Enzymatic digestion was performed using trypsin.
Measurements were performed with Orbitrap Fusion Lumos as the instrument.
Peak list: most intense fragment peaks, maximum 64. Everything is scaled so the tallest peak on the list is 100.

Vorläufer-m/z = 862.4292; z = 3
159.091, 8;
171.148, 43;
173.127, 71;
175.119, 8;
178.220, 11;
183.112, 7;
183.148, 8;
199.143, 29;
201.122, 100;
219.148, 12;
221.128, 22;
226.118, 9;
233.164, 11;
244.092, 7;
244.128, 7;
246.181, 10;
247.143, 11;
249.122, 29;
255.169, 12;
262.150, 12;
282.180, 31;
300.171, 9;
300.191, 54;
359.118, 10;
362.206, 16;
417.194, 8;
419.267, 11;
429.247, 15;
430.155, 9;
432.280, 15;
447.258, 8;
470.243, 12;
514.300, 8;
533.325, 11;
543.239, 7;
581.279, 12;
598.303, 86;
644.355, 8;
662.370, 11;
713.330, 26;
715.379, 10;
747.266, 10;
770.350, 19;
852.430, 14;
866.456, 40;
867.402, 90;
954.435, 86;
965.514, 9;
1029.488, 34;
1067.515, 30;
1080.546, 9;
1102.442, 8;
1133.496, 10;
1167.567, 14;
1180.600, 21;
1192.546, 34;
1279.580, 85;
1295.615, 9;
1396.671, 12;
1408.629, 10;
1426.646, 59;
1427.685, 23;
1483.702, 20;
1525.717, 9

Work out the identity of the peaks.
m/z 175.119: y1 +R
m/z 262.150: y2 +S
m/z 470.243: y4 +AH
m/z 598.303: y5 +Q
m/z 713.330: y6 +N(deam)
m/z 770.350: y7 +G
m/z 867.402: y8 +P
m/z 954.435: y9 +S
m/z 1067.515: y10 +L
m/z 1180.600: y11 +L
m/z 1396.671: y13 +TD
m/z 1483.702: y14 +S
m/z 199.143: b2 +VV
m/z 300.191: b3 +T
m/z 447.258: b4 +F
m/z 581.279: y5-NH3
m/z 282.180: b3-H2O
m/z 429.247: b4-H2O
m/z 171.148: a2
m/z 173.127: VT-CO internal
m/z 183.112: VT-H2O internal
m/z 201.122: VT internal
m/z 221.128: TF-CO internal
m/z 244.092: N(deam)Q internal
m/z 249.122: TF internal
m/z 359.118: GEGD internal
m/z 362.206: TFI internal
m/z 417.194: DIST internal

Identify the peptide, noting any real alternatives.
VVTFIAGEGDISTDLLSPGN(deam)QAHSR (prob. 98%)

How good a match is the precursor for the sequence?
The m/z calculates to 862.4329, so the error is -4.3 ppm.